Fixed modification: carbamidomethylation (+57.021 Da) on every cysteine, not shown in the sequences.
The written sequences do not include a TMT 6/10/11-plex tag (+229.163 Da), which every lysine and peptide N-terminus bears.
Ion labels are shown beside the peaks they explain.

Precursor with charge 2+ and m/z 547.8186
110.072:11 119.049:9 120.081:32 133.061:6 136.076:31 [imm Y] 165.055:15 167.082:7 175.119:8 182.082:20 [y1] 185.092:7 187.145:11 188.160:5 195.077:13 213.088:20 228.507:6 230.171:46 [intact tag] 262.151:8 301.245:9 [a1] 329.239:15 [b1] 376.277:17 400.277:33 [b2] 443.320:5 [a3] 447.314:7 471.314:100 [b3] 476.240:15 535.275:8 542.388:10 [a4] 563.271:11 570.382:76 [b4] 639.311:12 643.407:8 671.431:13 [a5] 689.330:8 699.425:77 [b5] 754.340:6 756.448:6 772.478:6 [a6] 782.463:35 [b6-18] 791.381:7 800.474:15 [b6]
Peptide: VAAVETLY, 0.99
Formula: C48[13C]4H84N9[15N]O15 | Calculated monoisotopic mass: 1093.6222 Da | Precursor mass error: +0.4 ppm | Explained intensity: 65% | Backbone bonds with an ion: 7 of 7 | From protein: Large ribosomal subunit protein eL20A (RPL20A, P0CX23) | Species: Saccharomyces cerevisiae | Observed mass: 1093.623 Da | Cleavage: one end was not made by the enzyme | Residues the ladder does not order: none

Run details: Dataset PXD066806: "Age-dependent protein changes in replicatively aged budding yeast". This one is from Saccharomyces cerevisiae. Conditions of this sample: strain: BY4743 (diploid); material: isolated nuclei. Digestion protease: trypsin. Instrument of acquisition: Q Exactive.